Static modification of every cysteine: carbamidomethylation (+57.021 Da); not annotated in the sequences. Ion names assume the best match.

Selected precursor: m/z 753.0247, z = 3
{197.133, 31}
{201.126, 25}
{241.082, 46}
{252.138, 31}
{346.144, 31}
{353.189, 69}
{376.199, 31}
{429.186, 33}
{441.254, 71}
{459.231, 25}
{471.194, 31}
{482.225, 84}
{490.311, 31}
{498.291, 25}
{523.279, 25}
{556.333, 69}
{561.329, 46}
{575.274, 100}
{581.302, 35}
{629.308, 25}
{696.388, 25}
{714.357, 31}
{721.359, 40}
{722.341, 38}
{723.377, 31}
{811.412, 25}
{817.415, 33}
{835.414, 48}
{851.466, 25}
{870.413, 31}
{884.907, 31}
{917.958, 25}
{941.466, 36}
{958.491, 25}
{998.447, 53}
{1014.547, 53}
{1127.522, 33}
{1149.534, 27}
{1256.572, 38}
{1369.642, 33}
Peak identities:
b4: 482.225
b3: 353.189
y8: 998.447
y7: 835.414
y5: 561.329
y6: 721.359
y10: 1256.572
y9: 1127.522
y11: 1369.642
a2: 197.133
b8-H2O: 870.413
b5: 629.308
Peptide: (pyro)-QLQEFSTAIEEYNCALTEK - fairly high, 90%
Formula: C98H149N23O36S | Precursor mass error: +11.8 ppm | Matched intensity: 34% | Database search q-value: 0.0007 | From protein: Centromere/kinetochore protein zw10 homolog (ZW10, O43264) | Protein positions: 111-129 | Precursor neutral mass: 2256.052 Da | Stretches of unproven order: Q1-Q3, S6-A8, A15-K19

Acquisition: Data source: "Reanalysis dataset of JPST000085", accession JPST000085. Sample species: Homo sapiens. Experimental condition: strain: 585A1 induced pluripotent stem cell line; material: cells. Protease for the digest: trypsin. The mass spectrometer was TripleTOF 5600.